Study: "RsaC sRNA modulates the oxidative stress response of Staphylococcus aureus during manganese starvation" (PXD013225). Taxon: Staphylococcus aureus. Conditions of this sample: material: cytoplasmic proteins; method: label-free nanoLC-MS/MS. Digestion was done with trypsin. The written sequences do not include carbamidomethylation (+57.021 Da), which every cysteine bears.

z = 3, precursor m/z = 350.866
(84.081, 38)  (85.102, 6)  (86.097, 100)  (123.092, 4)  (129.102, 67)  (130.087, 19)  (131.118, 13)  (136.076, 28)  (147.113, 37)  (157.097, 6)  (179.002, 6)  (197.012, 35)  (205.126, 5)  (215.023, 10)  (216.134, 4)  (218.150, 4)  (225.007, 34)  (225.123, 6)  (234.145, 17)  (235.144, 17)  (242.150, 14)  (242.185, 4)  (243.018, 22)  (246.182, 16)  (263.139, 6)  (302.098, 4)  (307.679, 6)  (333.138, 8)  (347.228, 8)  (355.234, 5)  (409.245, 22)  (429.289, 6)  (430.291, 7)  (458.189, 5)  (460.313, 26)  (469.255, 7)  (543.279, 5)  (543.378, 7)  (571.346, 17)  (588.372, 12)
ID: LKDEGVYVK [0.99]
Chemical formula: C48H79N11O15; Calculated mass: 1049.5757 Da; Share of listed intensity explained: 54%; Cleavages seen: 6 of 8; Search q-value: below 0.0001; Protein: Putative pyridoxal phosphate-dependent acyltransferase (SAV0550, P60121); Organism: Staphylococcus aureus; Order taken from the database: D3-G5
Assigned peaks: {"Imm-K-NH3": 84.081, "Imm-L/I": 86.097, "y1-H2O": 129.102, "y1-NH3": 130.087, "Imm-Y": 136.076, "y1": 147.113, "y3++": 205.126, "b2": 242.185, "y2": 246.182, "b5-H2O++": 263.139, "int DEG": 302.098, "y3": 409.245, "y8++": 469.255, "b5": 543.279}